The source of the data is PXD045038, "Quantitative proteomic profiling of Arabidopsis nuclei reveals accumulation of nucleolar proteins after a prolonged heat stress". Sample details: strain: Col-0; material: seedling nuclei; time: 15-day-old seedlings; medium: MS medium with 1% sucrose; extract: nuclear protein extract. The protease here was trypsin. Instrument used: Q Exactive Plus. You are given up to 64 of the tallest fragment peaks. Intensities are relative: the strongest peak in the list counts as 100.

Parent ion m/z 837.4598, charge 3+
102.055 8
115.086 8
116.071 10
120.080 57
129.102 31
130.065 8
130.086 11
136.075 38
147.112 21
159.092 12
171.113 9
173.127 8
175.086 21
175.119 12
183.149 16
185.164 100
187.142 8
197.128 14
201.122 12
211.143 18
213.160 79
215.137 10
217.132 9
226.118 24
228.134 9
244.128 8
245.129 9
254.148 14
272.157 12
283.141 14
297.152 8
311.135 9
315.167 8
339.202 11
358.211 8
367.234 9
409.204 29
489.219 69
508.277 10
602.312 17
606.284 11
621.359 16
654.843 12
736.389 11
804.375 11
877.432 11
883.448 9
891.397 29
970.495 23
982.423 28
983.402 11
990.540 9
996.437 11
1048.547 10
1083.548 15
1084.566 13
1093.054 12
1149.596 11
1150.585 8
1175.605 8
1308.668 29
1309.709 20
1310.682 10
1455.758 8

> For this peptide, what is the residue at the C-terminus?
K, lysine.

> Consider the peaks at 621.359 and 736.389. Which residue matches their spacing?
Subtraction gives 115.030, which matches the residue mass of aspartate (D) (115.027).

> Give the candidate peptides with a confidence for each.
LVIGTLSQDKFPQISFDLVFDK
Probability: 0.99
Could also be: -

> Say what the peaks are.
mz,ion
120.080,immonium F
129.102,y1-H2O
130.086,y1-NH3
147.112,y1
171.113,internal IG
173.127,internal LS-CO
185.164,a2
187.142,internal TL-CO
197.128,internal TL-H2O
201.122,internal LS
213.160,b2
215.137,internal TL
217.132,internal FP-CO
226.118,internal PQ
244.128,y2-H2O
245.129,internal FP
254.148,internal IGT-H2O
272.157,internal IGT
339.202,internal PQI
409.204,y3
508.277,y4
621.359,y5
654.843,y11^2
736.389,y6
883.448,y7
970.495,y8
1084.566,y19-NH3^2
1093.054,y19^2
1149.596,y20^2
1308.668,y11
1455.758,y12

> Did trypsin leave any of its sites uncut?
The count is 1, after K10.

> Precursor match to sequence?
Against the calculated m/z of 837.4562, the error is +4.3 ppm.